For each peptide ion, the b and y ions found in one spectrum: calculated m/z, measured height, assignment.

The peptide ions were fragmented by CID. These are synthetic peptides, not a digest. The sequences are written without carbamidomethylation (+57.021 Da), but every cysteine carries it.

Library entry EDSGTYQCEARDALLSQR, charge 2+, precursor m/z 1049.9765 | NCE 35
m_z=303.18 height=7 assignment=y_2
m_z=389.13 height=1 assignment=b_4
m_z=390.21 height=72 assignment=y_3
m_z=490.18 height=9 assignment=b_5
m_z=503.29 height=57 assignment=y_4
m_z=515.29 height=49 assignment=y_9(2+)
m_z=579.81 height=11 assignment=y_10(2+)
m_z=616.38 height=83 assignment=y_5
m_z=649.26 height=4 assignment=b_11(2+)
m_z=653.24 height=10 assignment=b_6
m_z=659.83 height=41 assignment=y_11(2+)
m_z=687.41 height=1000 assignment=y_6
m_z=706.77 height=16 assignment=b_12(2+)
m_z=723.86 height=26 assignment=y_12(2+)
m_z=742.29 height=7 assignment=b_13(2+)
m_z=781.30 height=12 assignment=b_7
m_z=802.44 height=142 assignment=y_7
m_z=805.39 height=35 assignment=y_13(2+)
m_z=855.92 height=40 assignment=y_14(2+)
m_z=884.43 height=107 assignment=y_15(2+)
m_z=941.33 height=58 assignment=b_8
m_z=958.54 height=17 assignment=y_8
m_z=962.92 height=10 assignment=b_17(2+)
m_z=985.46 height=539 assignment=y_17(2+)
m_z=1029.58 height=223 assignment=y_9
m_z=1070.37 height=16 assignment=b_9
m_z=1141.41 height=54 assignment=b_10
m_z=1158.62 height=12 assignment=y_10
m_z=1297.51 height=75 assignment=b_11
m_z=1318.65 height=13 assignment=y_11
m_z=1412.54 height=739 assignment=b_12
m_z=1483.58 height=35 assignment=b_13
m_z=1596.66 height=62 assignment=b_14
m_z=1609.78 height=2 assignment=y_13
m_z=1709.74 height=94 assignment=b_15
m_z=1710.82 height=68 assignment=y_14
m_z=1767.84 height=4 assignment=y_15
m_z=1796.78 height=26 assignment=b_16
m_z=1924.83 height=72 assignment=b_17

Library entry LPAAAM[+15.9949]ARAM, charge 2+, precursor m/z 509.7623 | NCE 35
m_z=150.06 height=4 assignment=y_1
m_z=211.14 height=59 assignment=b_2
m_z=221.10 height=14 assignment=y_2
m_z=282.18 height=52 assignment=b_3
m_z=298.14 height=2 assignment=y_5(2+)
m_z=333.66 height=27 assignment=y_6(2+)
m_z=353.22 height=70 assignment=b_4
m_z=369.18 height=10 assignment=y_7(2+)
m_z=377.20 height=20 assignment=y_3
m_z=399.72 height=58 assignment=b_8(2+)
m_z=404.69 height=27 assignment=y_8(2+)
m_z=424.26 height=60 assignment=b_5
m_z=435.24 height=92 assignment=b_9(2+)
m_z=448.23 height=57 assignment=y_4
m_z=453.22 height=1000 assignment=y_9(2+)
m_z=571.29 height=17 assignment=b_6
m_z=595.27 height=131 assignment=y_5
m_z=642.33 height=9 assignment=b_7
m_z=666.31 height=210 assignment=y_6
m_z=737.34 height=145 assignment=y_7
m_z=798.43 height=16 assignment=b_8
m_z=808.38 height=216 assignment=y_8
m_z=869.47 height=9 assignment=b_9
m_z=905.43 height=30 assignment=y_9

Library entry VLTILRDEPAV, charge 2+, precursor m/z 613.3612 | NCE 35
m_z=189.12 height=5 assignment=y_2
m_z=213.16 height=64 assignment=b_2
m_z=286.18 height=439 assignment=y_3
m_z=314.21 height=46 assignment=b_3
m_z=400.22 height=1 assignment=y_7(2+)
m_z=406.26 height=1 assignment=b_7(2+)
m_z=415.22 height=28 assignment=y_4
m_z=427.29 height=45 assignment=b_4
m_z=456.76 height=7 assignment=y_8(2+)
m_z=470.78 height=10 assignment=b_8(2+)
m_z=507.28 height=118 assignment=y_9(2+)
m_z=519.30 height=214 assignment=b_9(2+)
m_z=530.25 height=36 assignment=y_5
m_z=540.38 height=136 assignment=b_5
m_z=554.82 height=546 assignment=b_10(2+)
m_z=563.83 height=29 assignment=y_10(2+)
m_z=686.35 height=134 assignment=y_6
m_z=696.48 height=83 assignment=b_6
m_z=799.43 height=178 assignment=y_7
m_z=811.50 height=49 assignment=b_7
m_z=912.51 height=100 assignment=y_8
m_z=940.55 height=1000 assignment=b_8
m_z=1013.56 height=367 assignment=y_9
m_z=1037.60 height=4 assignment=b_9
m_z=1108.64 height=67 assignment=b_10
m_z=1126.65 height=10 assignment=y_10

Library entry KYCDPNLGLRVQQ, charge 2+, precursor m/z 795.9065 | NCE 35
m_z=275.14 height=20 assignment=y_2
m_z=292.17 height=17 assignment=b_2
m_z=374.20 height=5 assignment=y_3
m_z=407.25 height=15 assignment=y_7(2+)
m_z=446.21 height=2 assignment=b_7(2+)
m_z=452.20 height=20 assignment=b_3
m_z=464.27 height=7 assignment=y_8(2+)
m_z=512.80 height=7 assignment=y_9(2+)
m_z=530.30 height=61 assignment=y_4
m_z=531.26 height=20 assignment=b_9(2+)
m_z=567.22 height=576 assignment=b_4
m_z=570.31 height=12 assignment=y_10(2+)
m_z=609.31 height=11 assignment=b_10(2+)
m_z=643.39 height=26 assignment=y_5
m_z=650.33 height=62 assignment=y_11(2+)
m_z=658.84 height=23 assignment=b_11(2+)
m_z=664.28 height=7 assignment=b_5
m_z=700.41 height=141 assignment=y_6
m_z=722.87 height=265 assignment=b_12(2+)
m_z=731.86 height=147 assignment=y_12(2+)
m_z=778.32 height=256 assignment=b_6
m_z=813.49 height=36 assignment=y_7
m_z=891.40 height=39 assignment=b_7
m_z=927.54 height=21 assignment=y_8
m_z=948.42 height=11 assignment=b_8
m_z=1024.59 height=1000 assignment=y_9
m_z=1061.51 height=33 assignment=b_9
m_z=1139.62 height=69 assignment=y_10
m_z=1217.61 height=18 assignment=b_10
m_z=1299.65 height=80 assignment=y_11
m_z=1316.68 height=29 assignment=b_11
m_z=1444.74 height=13 assignment=b_12
m_z=1462.71 height=37 assignment=y_12

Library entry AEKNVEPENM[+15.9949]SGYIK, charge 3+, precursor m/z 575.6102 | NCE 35
m_z=201.09 height=29 assignment=b_2
m_z=212.13 height=1 assignment=y_3(2+)
m_z=222.12 height=1 assignment=b_4(2+)
m_z=260.20 height=16 assignment=y_2
m_z=271.65 height=4 assignment=b_5(2+)
m_z=284.16 height=3 assignment=y_5(2+)
m_z=329.18 height=10 assignment=b_3
m_z=336.17 height=94 assignment=b_6(2+)
m_z=357.68 height=19 assignment=y_6(2+)
m_z=384.70 height=33 assignment=b_7(2+)
m_z=414.70 height=75 assignment=y_7(2+)
m_z=423.26 height=14 assignment=y_3
m_z=443.22 height=18 assignment=b_4
m_z=449.22 height=70 assignment=b_8(2+)
m_z=479.22 height=8 assignment=y_8(2+)
m_z=480.28 height=32 assignment=y_4
m_z=506.24 height=42 assignment=b_9(2+)
m_z=527.75 height=1000 assignment=y_9(2+)
m_z=542.29 height=107 assignment=b_5
m_z=567.31 height=132 assignment=y_5
m_z=592.27 height=40 assignment=y_10(2+)
m_z=623.27 height=11 assignment=b_11(2+)
m_z=641.80 height=8 assignment=y_11(2+)
m_z=651.79 height=9 assignment=b_12(2+)
m_z=671.34 height=568 assignment=b_6
m_z=698.82 height=35 assignment=y_12(2+)
m_z=714.35 height=47 assignment=y_6
m_z=733.32 height=47 assignment=b_13(2+)
m_z=762.87 height=261 assignment=y_13(2+)
m_z=768.39 height=4 assignment=b_7
m_z=789.86 height=110 assignment=b_14(2+)
m_z=827.39 height=17 assignment=y_14(2+)
m_z=828.39 height=110 assignment=y_7
m_z=897.43 height=42 assignment=b_8
m_z=957.43 height=14 assignment=y_8
m_z=1011.47 height=6 assignment=b_9
m_z=1054.49 height=106 assignment=y_9
m_z=1183.53 height=2 assignment=y_10
m_z=1245.54 height=1 assignment=b_11
m_z=1282.60 height=1 assignment=y_11

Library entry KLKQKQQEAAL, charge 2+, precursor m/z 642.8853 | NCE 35
m_z=203.14 height=5 assignment=y_2
m_z=242.19 height=20 assignment=b_2
m_z=274.18 height=4 assignment=y_3
m_z=370.28 height=44 assignment=b_3
m_z=394.22 height=6 assignment=y_7(2+)
m_z=498.34 height=24 assignment=b_4
m_z=506.30 height=115 assignment=b_8(2+)
m_z=522.30 height=111 assignment=y_9(2+)
m_z=531.28 height=41 assignment=y_5
m_z=541.82 height=441 assignment=b_9(2+)
m_z=577.34 height=1000 assignment=b_10(2+)
m_z=578.84 height=154 assignment=y_10(2+)
m_z=626.43 height=188 assignment=b_5
m_z=659.34 height=35 assignment=y_6
m_z=754.49 height=19 assignment=b_6
m_z=787.43 height=21 assignment=y_7
m_z=915.49 height=58 assignment=y_8
m_z=1043.58 height=74 assignment=y_9

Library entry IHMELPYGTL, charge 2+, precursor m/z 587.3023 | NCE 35
m_z=233.15 height=75 assignment=y_2
m_z=251.15 height=35 assignment=b_2
m_z=290.17 height=37 assignment=y_3
m_z=361.19 height=5 assignment=b_6(2+)
m_z=382.19 height=16 assignment=b_3
m_z=442.72 height=30 assignment=b_7(2+)
m_z=453.23 height=27 assignment=y_4
m_z=471.23 height=52 assignment=b_8(2+)
m_z=511.23 height=66 assignment=b_4
m_z=521.75 height=1000 assignment=b_9(2+)
m_z=530.76 height=504 assignment=y_9(2+)
m_z=550.29 height=455 assignment=y_5
m_z=624.32 height=453 assignment=b_5
m_z=663.37 height=46 assignment=y_6
m_z=721.37 height=28 assignment=b_6
m_z=792.41 height=6 assignment=y_7
m_z=884.43 height=151 assignment=b_7
m_z=923.45 height=7 assignment=y_8
m_z=941.45 height=103 assignment=b_8
m_z=1042.50 height=84 assignment=b_9
m_z=1060.51 height=14 assignment=y_9

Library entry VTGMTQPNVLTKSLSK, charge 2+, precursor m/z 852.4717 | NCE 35
m_z=258.14 height=16 assignment=b_3
m_z=347.23 height=13 assignment=y_3
m_z=389.19 height=18 assignment=b_4
m_z=434.26 height=73 assignment=y_4
m_z=438.28 height=11 assignment=y_8(2+)
m_z=490.23 height=21 assignment=b_5
m_z=495.30 height=16 assignment=y_9(2+)
m_z=543.83 height=37 assignment=y_10(2+)
m_z=562.36 height=57 assignment=y_5
m_z=618.29 height=92 assignment=b_6
m_z=658.38 height=119 assignment=y_12(2+)
m_z=663.40 height=101 assignment=y_6
m_z=679.36 height=26 assignment=b_13(2+)
m_z=715.34 height=31 assignment=b_7
m_z=723.90 height=66 assignment=y_13(2+)
m_z=752.41 height=333 assignment=y_14(2+)
m_z=776.49 height=137 assignment=y_7
m_z=779.42 height=45 assignment=b_15(2+)
m_z=802.94 height=128 assignment=y_15(2+)
m_z=875.56 height=34 assignment=y_8
m_z=928.46 height=45 assignment=b_9
m_z=989.60 height=46 assignment=y_9
m_z=1041.54 height=33 assignment=b_10
m_z=1086.65 height=1000 assignment=y_10
m_z=1142.59 height=32 assignment=b_11
m_z=1214.71 height=115 assignment=y_11
m_z=1270.68 height=24 assignment=b_12
m_z=1315.76 height=133 assignment=y_12
m_z=1357.71 height=25 assignment=b_13
m_z=1446.80 height=7 assignment=y_13
m_z=1470.80 height=85 assignment=b_14
m_z=1503.82 height=19 assignment=y_14
m_z=1557.83 height=36 assignment=b_15

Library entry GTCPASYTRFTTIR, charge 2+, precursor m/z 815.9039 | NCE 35
m_z=288.20 height=18 assignment=y_2
m_z=319.11 height=18 assignment=b_3
m_z=389.25 height=44 assignment=y_3
m_z=416.16 height=11 assignment=b_4
m_z=447.76 height=43 assignment=y_7(2+)
m_z=487.20 height=23 assignment=b_5
m_z=490.30 height=64 assignment=y_4
m_z=529.29 height=29 assignment=y_8(2+)
m_z=571.26 height=86 assignment=b_10(2+)
m_z=572.81 height=60 assignment=y_9(2+)
m_z=574.23 height=21 assignment=b_6
m_z=608.33 height=28 assignment=y_10(2+)
m_z=621.78 height=30 assignment=b_11(2+)
m_z=637.37 height=123 assignment=y_5
m_z=656.85 height=294 assignment=y_11(2+)
m_z=672.31 height=29 assignment=b_12(2+)
m_z=728.85 height=219 assignment=b_13(2+)
m_z=736.87 height=168 assignment=y_12(2+)
m_z=737.29 height=168 assignment=b_7
m_z=787.39 height=130 assignment=y_13(2+)
m_z=793.47 height=1000 assignment=y_6
m_z=838.34 height=7 assignment=b_8
m_z=894.52 height=28 assignment=y_7
m_z=994.44 height=82 assignment=b_9
m_z=1057.58 height=33 assignment=y_8
m_z=1141.51 height=31 assignment=b_10
m_z=1144.61 height=31 assignment=y_9
m_z=1215.65 height=14 assignment=y_10
m_z=1242.56 height=51 assignment=b_11
m_z=1312.70 height=22 assignment=y_11
m_z=1343.60 height=70 assignment=b_12
m_z=1456.69 height=280 assignment=b_13
m_z=1472.73 height=4 assignment=y_12

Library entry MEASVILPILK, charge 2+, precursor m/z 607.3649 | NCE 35
m_z=260.20 height=16 assignment=y_2
m_z=261.09 height=194 assignment=b_2
m_z=332.13 height=192 assignment=b_3
m_z=348.75 height=1 assignment=y_6(2+)
m_z=373.28 height=7 assignment=y_3
m_z=398.29 height=4 assignment=y_7(2+)
m_z=419.16 height=84 assignment=b_4
m_z=470.33 height=473 assignment=y_4
m_z=477.32 height=14 assignment=y_9(2+)
m_z=518.23 height=269 assignment=b_5
m_z=541.84 height=40 assignment=y_10(2+)
m_z=583.42 height=338 assignment=y_5
m_z=631.31 height=103 assignment=b_6
m_z=696.50 height=1000 assignment=y_6
m_z=744.40 height=170 assignment=b_7
m_z=795.57 height=198 assignment=y_7
m_z=841.45 height=3 assignment=b_8
m_z=882.60 height=241 assignment=y_8
m_z=953.64 height=455 assignment=y_9
m_z=954.53 height=232 assignment=b_9
m_z=1067.62 height=38 assignment=b_10
m_z=1082.68 height=25 assignment=y_10